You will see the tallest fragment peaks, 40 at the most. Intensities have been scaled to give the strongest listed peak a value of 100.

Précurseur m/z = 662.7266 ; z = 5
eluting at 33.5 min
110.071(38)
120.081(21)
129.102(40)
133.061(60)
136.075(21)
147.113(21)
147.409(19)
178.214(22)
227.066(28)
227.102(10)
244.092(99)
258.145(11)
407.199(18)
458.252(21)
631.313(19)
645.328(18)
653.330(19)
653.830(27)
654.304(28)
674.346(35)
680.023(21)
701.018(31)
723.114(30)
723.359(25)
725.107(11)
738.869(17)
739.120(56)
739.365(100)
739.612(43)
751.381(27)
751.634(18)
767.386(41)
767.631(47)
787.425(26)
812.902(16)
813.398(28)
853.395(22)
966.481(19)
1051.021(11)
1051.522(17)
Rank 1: DQLGSSFHSHLPELHM(ox)FQTEGKIGNQVEK (90%)
Modified residues: oxidation on M16; Monoisotopic mass: 3308.5884 Da; Error: +2.5 ppm; Intensity explained: 37%; Observed mass: 3308.597 Da; Residues whose order the peaks leave open: D1-Q2, L3-H8, S9-L11, P12-H15, M16-K22, G24-E28
Peak assignments:
- immonium H, 110.071
- immonium F, 120.081
- y1-H2O, 129.102
- y1, 147.113
- b2-NH3, 227.066
- int PE, 227.102
- b2, 244.092
- y2-H2O, 258.145
- y6, 674.346
- y18 3+, 701.018
- y7, 787.425
- y14 2+, 812.902
- y21 3+, 813.398
- y18 2+, 1051.021
- y18 2+ isotope, 1051.522

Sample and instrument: Experimental condition: run type: standard; material: synthetic tryptic peptide pool. The measurements used Orbitrap Fusion ETD as the mass spectrometer and HCD for fragmentation. Sample: chemically synthesised peptides.